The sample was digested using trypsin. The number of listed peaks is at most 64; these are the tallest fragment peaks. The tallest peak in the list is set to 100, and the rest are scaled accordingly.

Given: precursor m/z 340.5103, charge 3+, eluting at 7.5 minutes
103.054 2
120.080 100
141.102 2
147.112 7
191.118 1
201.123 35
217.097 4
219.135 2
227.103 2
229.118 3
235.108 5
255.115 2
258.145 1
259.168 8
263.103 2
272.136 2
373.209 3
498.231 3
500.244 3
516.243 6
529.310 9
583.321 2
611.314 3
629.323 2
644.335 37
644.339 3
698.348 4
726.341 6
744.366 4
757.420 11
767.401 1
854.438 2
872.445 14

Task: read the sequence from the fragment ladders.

Precursor m/z 340.5103, charge 3+, neutral mass 1018.509 Da.

y-ion ladder, read starting at the C-terminus, from H2O plus a proton (19.018):
y1 147.112: +128.094 = K
y3 373.209: +226.097 = a gap consistent with E + P
y4 529.310: +156.101 = R
y5 644.335: +115.025 = D
y6 757.420: +113.085 = L/I
y7 872.445: +115.025 = D
From the final y ion to the full peptide (MH+): 147.07 = F

b ions read from the N-terminal end; the starting point is a proton (1.007):
b2 263.103: +262.096 = a gap consistent with D + F, or M + M
b ion 744.366: +481.263 = an unresolved gap
Taking water and the last b ion from MH+ leaves 257.14 = a gap consistent with E + K, or R + T

Across the two ladders, b 744.366 to the complement of y 373.209: 97.05 = P
Across the two ladders, b 744.366 to the complement of y 147.112: 129.05 = E

Answer: the peptide is FDIDRPEK, with calculated mass 1018.508 Da. The mass differences alone cannot distinguish L from I.

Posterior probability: 99%
Ion assignments:
F immonium 120.080
y5 644.335
internal DI-28 201.123
y7 872.445
y6 757.420
y4 529.310
y1 147.112
a2 235.108
b6 744.366
internal DI 229.118
internal DIDR 500.244
internal DRPE 498.231
y3 373.209
internal DR 272.136
y7-18 854.438
b2 263.103
internal PE 227.103
y2-18 258.145